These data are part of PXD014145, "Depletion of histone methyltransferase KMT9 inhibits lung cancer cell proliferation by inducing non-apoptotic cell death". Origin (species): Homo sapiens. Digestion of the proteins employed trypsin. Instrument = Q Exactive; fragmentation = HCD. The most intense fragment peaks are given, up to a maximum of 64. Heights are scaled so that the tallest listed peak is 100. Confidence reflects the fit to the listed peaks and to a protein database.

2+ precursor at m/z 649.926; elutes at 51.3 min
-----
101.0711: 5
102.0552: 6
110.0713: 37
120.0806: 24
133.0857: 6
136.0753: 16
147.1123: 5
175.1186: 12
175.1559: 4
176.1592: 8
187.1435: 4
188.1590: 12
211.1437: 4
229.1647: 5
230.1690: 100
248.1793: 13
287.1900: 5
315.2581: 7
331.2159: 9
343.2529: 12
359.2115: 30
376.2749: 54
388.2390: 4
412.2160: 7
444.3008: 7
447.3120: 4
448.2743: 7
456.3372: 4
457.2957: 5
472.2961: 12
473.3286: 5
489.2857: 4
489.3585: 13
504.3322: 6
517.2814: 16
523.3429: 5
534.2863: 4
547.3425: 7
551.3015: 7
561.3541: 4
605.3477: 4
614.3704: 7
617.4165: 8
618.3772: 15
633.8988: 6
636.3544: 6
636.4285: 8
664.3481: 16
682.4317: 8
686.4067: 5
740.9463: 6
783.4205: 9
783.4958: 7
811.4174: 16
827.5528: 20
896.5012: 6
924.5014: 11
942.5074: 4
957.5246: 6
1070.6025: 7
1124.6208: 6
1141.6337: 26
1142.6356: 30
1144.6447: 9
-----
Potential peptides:
  (tmt)-ELPILQK(tmt)	65%
  (tmt)-LEPLLQK(tmt)	30%
Observed mass: 1297.837 Da
Fragment annotation under the best match: 376.2749 = y1 +K(tmt) | 504.3322 = y2 +Q | 617.4165 = y3 +L | 827.5528 = y5 +PI | 359.2115 = b1 +(tmt)-E | 472.2961 = b2 +L | 682.4317 = b4 +PI | 331.2159 = a1 | 444.3008 = a2 | 101.0711 = imm(Q) | 102.0552 = imm(E) | 230.1690 = cleaved tag